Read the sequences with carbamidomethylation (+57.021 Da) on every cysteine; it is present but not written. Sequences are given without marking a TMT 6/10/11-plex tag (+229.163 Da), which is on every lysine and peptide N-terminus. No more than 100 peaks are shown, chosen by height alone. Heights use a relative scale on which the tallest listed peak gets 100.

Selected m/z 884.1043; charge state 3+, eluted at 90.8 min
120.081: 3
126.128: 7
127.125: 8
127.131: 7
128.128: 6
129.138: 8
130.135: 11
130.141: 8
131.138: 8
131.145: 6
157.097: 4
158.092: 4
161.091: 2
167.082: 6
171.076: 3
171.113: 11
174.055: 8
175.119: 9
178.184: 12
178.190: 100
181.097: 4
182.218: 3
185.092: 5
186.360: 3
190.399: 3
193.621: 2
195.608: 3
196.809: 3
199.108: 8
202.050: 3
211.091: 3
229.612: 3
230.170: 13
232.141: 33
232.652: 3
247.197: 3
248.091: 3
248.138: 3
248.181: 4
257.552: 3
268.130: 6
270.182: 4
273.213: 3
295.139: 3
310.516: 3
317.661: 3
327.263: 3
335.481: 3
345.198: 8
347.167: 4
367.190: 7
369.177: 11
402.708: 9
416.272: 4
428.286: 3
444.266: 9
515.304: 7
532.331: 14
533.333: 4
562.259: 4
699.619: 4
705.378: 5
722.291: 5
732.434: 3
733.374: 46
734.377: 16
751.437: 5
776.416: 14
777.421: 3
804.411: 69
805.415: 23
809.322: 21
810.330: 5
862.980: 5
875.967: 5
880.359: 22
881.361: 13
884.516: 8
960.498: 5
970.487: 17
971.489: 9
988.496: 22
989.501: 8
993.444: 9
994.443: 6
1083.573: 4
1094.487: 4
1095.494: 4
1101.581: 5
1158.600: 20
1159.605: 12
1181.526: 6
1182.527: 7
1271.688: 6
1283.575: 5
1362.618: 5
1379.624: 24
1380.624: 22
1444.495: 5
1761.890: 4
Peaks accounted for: 175.119 y1, 232.141 y2, 347.167 y3, 562.259 y5, 722.291 y6, 809.322 y7, 880.359 y8, 993.444 y9, 1094.487 y10, 1181.526 y11, 1379.624 y13, 345.198 b1, 444.266 b2, 515.304 b3, 733.374 b4, 804.411 b5, 988.496 b7, 1101.581 b8, 1158.600 b9, 1271.688 b10, 158.092 y1-NH3, 970.487 b7-H2O, 1083.573 b8-H2O, 416.272 a2, 705.378 a4, 776.416 a5, 960.498 a7, 157.097 PS-CO internal, 167.082 PS-H2O internal, 171.113 VA internal, 181.097 PT-H2O internal, 185.092 PS internal, 199.108 PT internal, 230.170 cleaved tag, 126.128 reporter, 127.125 reporter, 127.131 reporter, 128.128 reporter, 129.138 reporter, 130.135 reporter, 130.141 reporter, 131.138 reporter, 131.145 reporter, 734.377 b4 isotope, 777.421 a5 isotope, 805.415 b5 isotope, 810.330 y7 isotope, 881.361 y8 isotope, 971.489 b7-H2O isotope, 989.501 b7 isotope, 994.443 y9 isotope, 1095.494 y10 isotope, 1159.605 b9 isotope, 1182.527 y11 isotope, 1380.624 y13 isotope
Proposed sequence: DVAW[Dioxidation]APSIGLPTSTIASCSQDGR
Est. probability: 0.90
Lower-ranked matches: none in contention
Formula: C109[13C]4H181N30[15N]O40S; Calculated mass: 2649.2907 Da; Mass error: +0.1 ppm; Share of listed intensity explained: 68%; Species: Homo sapiens

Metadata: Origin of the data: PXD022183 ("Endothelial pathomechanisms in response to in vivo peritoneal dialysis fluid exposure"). The origin of the sample is Homo sapiens. Digestion of the proteins employed trypsin. Spectra were recorded on Q Exactive using HCD fragmentation.